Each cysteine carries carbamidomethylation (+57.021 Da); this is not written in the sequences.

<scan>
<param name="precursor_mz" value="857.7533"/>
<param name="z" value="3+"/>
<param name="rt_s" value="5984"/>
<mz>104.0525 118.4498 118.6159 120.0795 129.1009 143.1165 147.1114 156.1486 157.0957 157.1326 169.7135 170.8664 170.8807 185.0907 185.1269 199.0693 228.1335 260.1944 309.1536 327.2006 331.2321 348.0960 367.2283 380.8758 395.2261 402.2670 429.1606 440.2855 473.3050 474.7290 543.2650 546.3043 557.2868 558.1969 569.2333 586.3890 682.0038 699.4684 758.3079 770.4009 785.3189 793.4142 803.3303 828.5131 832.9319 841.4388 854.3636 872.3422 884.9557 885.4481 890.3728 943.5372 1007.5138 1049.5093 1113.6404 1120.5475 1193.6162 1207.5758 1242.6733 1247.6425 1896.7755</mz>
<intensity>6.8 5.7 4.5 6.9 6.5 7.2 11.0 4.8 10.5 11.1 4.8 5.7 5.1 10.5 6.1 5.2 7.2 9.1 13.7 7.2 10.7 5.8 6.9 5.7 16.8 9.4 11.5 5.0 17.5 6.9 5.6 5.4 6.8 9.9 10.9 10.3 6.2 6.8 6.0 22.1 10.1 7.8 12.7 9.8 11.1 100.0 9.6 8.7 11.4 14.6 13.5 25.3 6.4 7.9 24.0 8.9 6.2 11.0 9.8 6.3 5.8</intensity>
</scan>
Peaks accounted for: y1 = 147.1114 | y2 = 260.1944 | y3 = 331.2321 | y4 = 402.2670 | y5 = 473.3050 | y6 = 586.3890 | y7 = 699.4684 | y8 = 828.5131 | y9 = 943.5372 | y11 = 1113.6404 | y12 = 1242.6733 | y16^2 = 841.4388 | y17^2 = 884.9557 | b7 = 803.3303 | b8 = 890.3728 | y1-H2O = 129.1009 | y16-NH3^2 = 832.9319 | b4-H2O = 429.1606 | b5-H2O = 558.1969 | b7-H2O = 785.3189 | int. SP-CO = 157.0957 | int. IA-CO = 157.1326 | int. SP = 185.0907 | int. IA = 185.1269 | int. NI = 228.1335 | int. PPN = 309.1536 | int. IAAA = 327.2006 | int. ISPP = 395.2261 | int. PPNME = 569.2333 | immonium M = 104.0525
Top hit: ETDTENISPPNMEGLDELIAAALK
Est. probability: 0.99
PTMs: none | Precursor error: -1.6 ppm | Intensity explained: 66% | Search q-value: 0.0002 | Neutral mass: 2570.238 Da

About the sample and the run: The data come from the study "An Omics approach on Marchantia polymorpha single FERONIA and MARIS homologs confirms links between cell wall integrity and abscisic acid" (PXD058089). Sample organism: Marchantia polymorpha. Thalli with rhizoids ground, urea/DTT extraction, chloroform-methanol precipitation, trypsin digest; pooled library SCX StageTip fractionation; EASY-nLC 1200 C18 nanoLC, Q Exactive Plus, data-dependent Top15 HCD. Sample conditions: run type: fraction series; material: thallus with rhizoids; pooled conditions: Tak-1, Tak-2, Mpfer-1, Mpmri-1; extract: strong cation exchange fractionation; fraction: SCX fraction 7. The enzyme used for digestion was trypsin. Fragmentation by HCD; spectra measured on Q Exactive Plus.